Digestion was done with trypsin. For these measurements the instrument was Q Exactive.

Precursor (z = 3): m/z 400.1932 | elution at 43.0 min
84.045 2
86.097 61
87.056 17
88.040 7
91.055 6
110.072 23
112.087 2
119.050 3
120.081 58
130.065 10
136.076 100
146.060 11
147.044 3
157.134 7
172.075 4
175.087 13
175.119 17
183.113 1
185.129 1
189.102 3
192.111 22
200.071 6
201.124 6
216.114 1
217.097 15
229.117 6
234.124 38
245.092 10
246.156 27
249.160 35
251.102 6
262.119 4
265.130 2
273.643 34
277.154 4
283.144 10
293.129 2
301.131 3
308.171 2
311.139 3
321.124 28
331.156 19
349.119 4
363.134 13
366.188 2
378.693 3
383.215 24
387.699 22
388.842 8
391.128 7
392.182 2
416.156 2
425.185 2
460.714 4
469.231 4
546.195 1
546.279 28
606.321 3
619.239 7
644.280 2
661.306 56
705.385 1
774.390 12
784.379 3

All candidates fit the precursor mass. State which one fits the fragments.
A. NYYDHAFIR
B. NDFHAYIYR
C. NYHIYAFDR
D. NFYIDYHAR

Answer: D (NFYIDYHAR).

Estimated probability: 0.99
Assigned peaks: 136.076 imm. Y, 86.097 imm. L/I, 120.081 imm. F, 661.306 y5, 234.124 a2, 249.160 int YI-CO, 273.643 y4²⁺, 546.279 y4, 246.156 y2, 383.215 y3, 110.072 imm. H, 387.699 y6²⁺, 192.111 y3²⁺, 331.156 y5²⁺, 175.119 y1, 87.056 a1, 774.390 y6, 245.092 b2-NH3, 283.144 int FY-CO, 88.040 imm. D, 229.117 int ID, 201.124 int ID-CO, 277.154 int YI, 469.231 y7²⁺, 460.714 y7-NH3²⁺, 262.119 b2, 311.139 int FY, 378.693 y6-H2O²⁺, 301.131 int YH, 644.280 y5-NH3, 416.156 int DYH, 425.185 b3, 265.130 y4-NH3²⁺, 392.182 int YID, 112.087 imm. R-NH3, 366.188 y3-NH3